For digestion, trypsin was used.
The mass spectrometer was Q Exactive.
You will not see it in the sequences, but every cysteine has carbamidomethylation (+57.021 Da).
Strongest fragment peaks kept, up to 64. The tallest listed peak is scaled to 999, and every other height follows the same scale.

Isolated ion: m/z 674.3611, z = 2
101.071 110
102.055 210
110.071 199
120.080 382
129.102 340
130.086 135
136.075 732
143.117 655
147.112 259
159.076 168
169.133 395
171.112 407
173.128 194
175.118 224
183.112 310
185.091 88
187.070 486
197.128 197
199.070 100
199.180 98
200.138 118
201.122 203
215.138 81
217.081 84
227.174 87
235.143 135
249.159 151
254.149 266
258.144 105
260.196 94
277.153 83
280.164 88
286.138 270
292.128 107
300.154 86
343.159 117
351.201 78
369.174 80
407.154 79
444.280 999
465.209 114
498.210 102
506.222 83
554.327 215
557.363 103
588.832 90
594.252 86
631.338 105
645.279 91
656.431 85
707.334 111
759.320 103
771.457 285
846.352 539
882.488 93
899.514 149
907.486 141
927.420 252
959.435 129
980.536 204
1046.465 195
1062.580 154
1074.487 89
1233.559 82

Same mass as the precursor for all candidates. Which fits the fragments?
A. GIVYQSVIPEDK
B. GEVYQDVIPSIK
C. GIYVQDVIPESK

Chosen: B (GEVYQDVIPSIK). How many b and y ions does each candidate match? 2 for A, 10 for B and 2 for C.

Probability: 0.99
Assigned peaks: {"147.112": "y1", "260.196": "y2", "444.280": "y4", "557.363": "y5", "656.431": "y6", "771.457": "y7", "899.514": "y8", "1062.580": "y9", "187.070": "b2", "286.138": "b3", "129.102": "y1-18", "130.086": "y1-17", "882.488": "y8-17", "159.076": "a2", "258.144": "a3", "343.159": "int. QDV", "407.154": "int. YQD", "506.222": "int. VYQD", "101.071": "Imm-Q", "102.055": "Imm-E", "136.075": "Imm-Y"}